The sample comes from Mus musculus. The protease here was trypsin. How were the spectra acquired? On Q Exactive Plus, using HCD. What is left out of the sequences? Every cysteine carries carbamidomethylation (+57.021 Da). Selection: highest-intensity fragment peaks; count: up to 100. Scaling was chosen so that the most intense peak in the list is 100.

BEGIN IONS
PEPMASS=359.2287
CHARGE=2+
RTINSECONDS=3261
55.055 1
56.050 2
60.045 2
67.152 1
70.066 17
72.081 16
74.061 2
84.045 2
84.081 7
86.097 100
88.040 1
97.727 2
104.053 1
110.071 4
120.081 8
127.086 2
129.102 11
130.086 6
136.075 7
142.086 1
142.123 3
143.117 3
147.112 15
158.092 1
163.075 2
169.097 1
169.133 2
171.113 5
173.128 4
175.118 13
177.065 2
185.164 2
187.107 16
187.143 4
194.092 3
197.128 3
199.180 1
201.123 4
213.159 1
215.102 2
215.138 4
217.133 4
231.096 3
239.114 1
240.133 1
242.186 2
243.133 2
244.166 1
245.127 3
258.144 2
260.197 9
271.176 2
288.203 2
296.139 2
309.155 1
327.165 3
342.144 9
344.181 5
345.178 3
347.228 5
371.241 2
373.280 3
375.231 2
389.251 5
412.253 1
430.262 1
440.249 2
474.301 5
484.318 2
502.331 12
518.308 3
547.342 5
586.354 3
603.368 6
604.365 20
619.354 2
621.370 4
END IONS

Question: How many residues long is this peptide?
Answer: It contains 7 residues.

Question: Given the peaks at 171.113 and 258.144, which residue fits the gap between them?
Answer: Observed difference: 87.031. Matching residue: serine (S). Residue mass: 87.032.

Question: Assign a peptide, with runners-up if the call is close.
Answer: LGSLSLK (0.99)

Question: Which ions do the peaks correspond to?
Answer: 60.045 imm(S) | 84.081 imm(K-NH3) | 86.097 imm(L/I) | 129.102 y1-H2O | 130.086 y1-NH3 | 143.117 a2 | 147.112 y1 | 171.113 b2 | 173.128 SL-CO internal | 201.123 SL internal | 240.133 b3-H2O | 242.186 y2-H2O | 258.144 b3 | 260.197 y2 | 345.178 GSLS internal | 347.228 y3 | 440.249 b5-H2O | 547.342 y5 | 586.354 y6-H2O | 604.365 y6

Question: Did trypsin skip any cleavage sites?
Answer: No missed cleavages.

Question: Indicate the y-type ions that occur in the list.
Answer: y1, y2, y3, y5 and y6.

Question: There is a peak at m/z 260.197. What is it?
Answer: The identity of the m/z 260.197 peak is y2: the last 2 residues (LK), charge 1+.

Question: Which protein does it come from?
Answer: Ras-specific guanine nucleotide-releasing factor 2 (Rasgrf2, P70392), residues 482 to 488 (other genes whose proteins hold it: 1).